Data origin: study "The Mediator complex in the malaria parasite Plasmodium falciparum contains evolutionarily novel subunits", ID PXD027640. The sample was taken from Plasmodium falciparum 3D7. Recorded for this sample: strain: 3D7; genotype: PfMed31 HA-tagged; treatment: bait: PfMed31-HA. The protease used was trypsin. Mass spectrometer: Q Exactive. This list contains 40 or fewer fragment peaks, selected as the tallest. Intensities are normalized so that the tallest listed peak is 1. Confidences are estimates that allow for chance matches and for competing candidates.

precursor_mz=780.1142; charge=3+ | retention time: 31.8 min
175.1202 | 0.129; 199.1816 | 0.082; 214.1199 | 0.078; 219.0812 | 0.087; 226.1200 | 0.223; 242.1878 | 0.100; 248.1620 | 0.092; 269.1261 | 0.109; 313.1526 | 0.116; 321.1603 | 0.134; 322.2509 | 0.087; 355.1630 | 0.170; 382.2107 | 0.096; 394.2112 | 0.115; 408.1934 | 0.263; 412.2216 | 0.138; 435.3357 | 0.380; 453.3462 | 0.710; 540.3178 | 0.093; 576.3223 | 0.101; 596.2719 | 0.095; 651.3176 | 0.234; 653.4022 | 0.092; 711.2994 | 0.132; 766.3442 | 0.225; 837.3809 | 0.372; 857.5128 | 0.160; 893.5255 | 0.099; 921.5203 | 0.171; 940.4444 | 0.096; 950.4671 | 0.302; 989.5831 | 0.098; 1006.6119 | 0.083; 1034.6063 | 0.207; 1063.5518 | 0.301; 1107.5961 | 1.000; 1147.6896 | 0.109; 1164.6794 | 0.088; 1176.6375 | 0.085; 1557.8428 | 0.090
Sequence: KLPQSVKPGNIILIADGSVSC(+71.04)K
Match confidence: medium
Observed mass: 2337.321 Da
Peaks accounted for: 242.19 (b2), 269.13 (int. PGN), 313.15 (int. PQS), 321.16 (y2), 382.21 (int. PGNI), 408.19 (y3), 412.22 (int. PQSV), 453.35 (int. IILI), 540.32 (int. PQSVK), 651.32 (y6), 653.40 (b6), 766.34 (y7), 837.38 (y8), 950.47 (y9), 1063.55 (y10), 1176.64 (y11), 1557.84 (y15)